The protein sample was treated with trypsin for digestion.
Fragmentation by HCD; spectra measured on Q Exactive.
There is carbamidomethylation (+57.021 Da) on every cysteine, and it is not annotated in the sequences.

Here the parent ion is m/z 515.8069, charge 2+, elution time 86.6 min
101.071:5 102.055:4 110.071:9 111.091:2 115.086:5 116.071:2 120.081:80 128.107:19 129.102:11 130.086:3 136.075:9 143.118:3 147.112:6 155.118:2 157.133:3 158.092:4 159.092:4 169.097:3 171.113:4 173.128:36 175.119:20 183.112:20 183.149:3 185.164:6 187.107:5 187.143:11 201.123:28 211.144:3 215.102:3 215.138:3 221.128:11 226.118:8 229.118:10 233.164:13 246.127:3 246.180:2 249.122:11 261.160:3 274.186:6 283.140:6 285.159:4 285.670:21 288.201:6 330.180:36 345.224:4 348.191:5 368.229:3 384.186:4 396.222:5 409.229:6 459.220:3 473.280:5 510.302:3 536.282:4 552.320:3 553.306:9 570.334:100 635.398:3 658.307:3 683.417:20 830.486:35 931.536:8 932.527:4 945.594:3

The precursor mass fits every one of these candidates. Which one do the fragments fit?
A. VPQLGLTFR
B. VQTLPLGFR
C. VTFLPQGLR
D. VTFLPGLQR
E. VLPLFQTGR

Which one? C, VTFLPQGLR. Series b and y, matched ions: 2 for A, 2 for B, 11 for C, 9 for D and 2 for E.

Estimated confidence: 99%
Marked peaks: 101.071 = imm. Q; 120.081 = imm. F; 143.118 = internal-GL-CO; 158.092 = y1-NH3+; 171.113 = internal-GL; 173.128 = a2+; 175.119 = y1+; 183.112 = b2-H2O+; 183.149 = internal-LP-CO; 201.123 = b2+; 211.144 = internal-LP; 221.128 = internal-TF-CO; 226.118 = internal-PQ; 233.164 = internal-FL-CO; 249.122 = internal-TF; 261.160 = internal-FL; 283.140 = internal-PQG; 285.670 = y5++; 288.201 = y2+; 330.180 = b3-H2O+; 345.224 = y3+; 348.191 = b3+; 396.222 = internal-LPQG; 473.280 = y4+; 553.306 = y5-NH3+; 570.334 = y5+; 683.417 = y6+; 830.486 = y7+; 931.536 = y8+